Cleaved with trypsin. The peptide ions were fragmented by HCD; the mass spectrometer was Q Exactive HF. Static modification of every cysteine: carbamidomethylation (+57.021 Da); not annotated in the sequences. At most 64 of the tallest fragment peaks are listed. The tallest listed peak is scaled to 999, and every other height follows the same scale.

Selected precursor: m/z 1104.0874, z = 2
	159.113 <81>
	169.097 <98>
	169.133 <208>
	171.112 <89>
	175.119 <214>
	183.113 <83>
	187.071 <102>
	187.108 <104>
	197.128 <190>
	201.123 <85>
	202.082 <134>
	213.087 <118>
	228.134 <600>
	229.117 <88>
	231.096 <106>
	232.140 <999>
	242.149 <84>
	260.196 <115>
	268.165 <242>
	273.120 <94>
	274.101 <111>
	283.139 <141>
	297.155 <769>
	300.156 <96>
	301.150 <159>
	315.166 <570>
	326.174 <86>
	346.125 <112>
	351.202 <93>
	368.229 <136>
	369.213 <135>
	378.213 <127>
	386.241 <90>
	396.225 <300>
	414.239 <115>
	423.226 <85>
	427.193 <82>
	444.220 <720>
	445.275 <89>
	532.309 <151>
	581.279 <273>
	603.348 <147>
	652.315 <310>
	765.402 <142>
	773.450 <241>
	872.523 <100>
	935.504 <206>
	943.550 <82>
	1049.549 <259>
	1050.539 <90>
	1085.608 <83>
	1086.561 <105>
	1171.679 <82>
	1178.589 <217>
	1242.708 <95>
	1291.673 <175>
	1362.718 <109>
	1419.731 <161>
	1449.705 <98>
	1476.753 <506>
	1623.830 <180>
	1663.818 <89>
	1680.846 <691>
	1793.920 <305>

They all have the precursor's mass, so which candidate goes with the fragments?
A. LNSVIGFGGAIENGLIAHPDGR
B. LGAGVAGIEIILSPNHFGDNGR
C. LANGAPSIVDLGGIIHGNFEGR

Best fit: A

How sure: 99%
Fragment assignments:
y1 175.119
y2 232.140
y4 444.220
y5 581.279
y6 652.315
y7 765.402
y9 935.504
y10 1049.549
y11 1178.589
y12 1291.673
y13 1362.718
y14 1419.731
y15 1476.753
y16 1623.830
y17 1680.846
y18 1793.920
b2 228.134
b3 315.166
b4 414.239
y4-NH3 427.193
y17-NH3 1663.818
b3-H2O 297.155
b4-H2O 396.225
a4 386.241
int. SV-CO 159.113
int. SV-H2O 169.097
int. IG 171.112
int. SV 187.108
int. NS 202.082
int. PD 213.087
int. GAI 242.149
int. NSV-H2O 283.139
int. NSV 301.150